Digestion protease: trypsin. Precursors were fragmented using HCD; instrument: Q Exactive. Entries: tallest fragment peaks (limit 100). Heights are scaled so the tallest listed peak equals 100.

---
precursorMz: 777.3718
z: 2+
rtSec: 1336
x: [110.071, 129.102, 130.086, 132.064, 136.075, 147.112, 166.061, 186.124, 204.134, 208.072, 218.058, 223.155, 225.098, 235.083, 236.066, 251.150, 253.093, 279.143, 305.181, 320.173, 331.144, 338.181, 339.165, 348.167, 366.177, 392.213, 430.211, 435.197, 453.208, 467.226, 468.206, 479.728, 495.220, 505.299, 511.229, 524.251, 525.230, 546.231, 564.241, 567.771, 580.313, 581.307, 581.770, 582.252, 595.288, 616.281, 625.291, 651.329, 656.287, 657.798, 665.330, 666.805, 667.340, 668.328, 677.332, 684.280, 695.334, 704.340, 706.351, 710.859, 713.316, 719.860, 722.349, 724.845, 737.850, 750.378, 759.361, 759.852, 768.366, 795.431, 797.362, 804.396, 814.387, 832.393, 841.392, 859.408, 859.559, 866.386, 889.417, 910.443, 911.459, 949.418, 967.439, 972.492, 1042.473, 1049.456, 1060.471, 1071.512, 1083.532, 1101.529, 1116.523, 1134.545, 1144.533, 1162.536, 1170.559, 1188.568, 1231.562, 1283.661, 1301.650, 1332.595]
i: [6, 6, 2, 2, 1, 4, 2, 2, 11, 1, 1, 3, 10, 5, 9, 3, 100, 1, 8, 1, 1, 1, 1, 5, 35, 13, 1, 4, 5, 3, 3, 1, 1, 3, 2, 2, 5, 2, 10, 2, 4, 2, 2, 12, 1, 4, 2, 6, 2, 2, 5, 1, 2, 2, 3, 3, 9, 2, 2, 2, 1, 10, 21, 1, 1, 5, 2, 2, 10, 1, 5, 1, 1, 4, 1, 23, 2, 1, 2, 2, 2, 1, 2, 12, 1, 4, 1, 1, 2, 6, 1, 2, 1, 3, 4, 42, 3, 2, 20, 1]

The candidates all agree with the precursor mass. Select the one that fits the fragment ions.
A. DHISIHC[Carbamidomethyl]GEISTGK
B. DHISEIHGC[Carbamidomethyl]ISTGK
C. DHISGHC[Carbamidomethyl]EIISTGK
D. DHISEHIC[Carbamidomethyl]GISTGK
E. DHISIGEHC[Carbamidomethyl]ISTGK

The answer is DHISEIHGC[Carbamidomethyl]ISTGK, option B. Matching b and y ions: 18 for A, 27 for B, 18 for C, 22 for D and 20 for E.

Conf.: almost certain
What each peak is:
110.071	immonium H
129.102	y1-18
130.086	y1-17
147.112	y1
186.124	y2-18
204.134	y2
218.058	internal-GC[Carbamidomethyl]
223.155	internal-HI-28
225.098	a2
235.083	b2-18
251.150	internal-HI
253.093	b2
305.181	y3
331.144	internal-GC[Carbamidomethyl]I
338.181	a3
348.167	b3-18
366.177	b3
392.213	y4
430.211	y8^2
435.197	b4-18
453.208	b4
467.226	internal-HISE
468.206	internal-IHGC[Carbamidomethyl]
505.299	y5
525.230	b9^2
564.241	b5-18
581.770	b10^2
582.252	b5
616.281	b11-18^2
625.291	b11^2
651.329	y12^2
665.330	y6
666.805	b12-18^2
667.340	a6
677.332	b6-18
695.334	b6
704.340	y7-18
710.859	y13-18^2
719.860	y13^2
722.349	y7
768.366	p-18^2
804.396	a7
814.387	b7-18
832.393	b7
841.392	y8-18
859.408	y8
889.417	b8
972.492	y9
1049.456	b9
1083.532	y10-18
1101.529	y10
1162.536	b10
1170.559	y11-18
1188.568	y11
1231.562	b11-18
1301.650	y12
1332.595	b12-18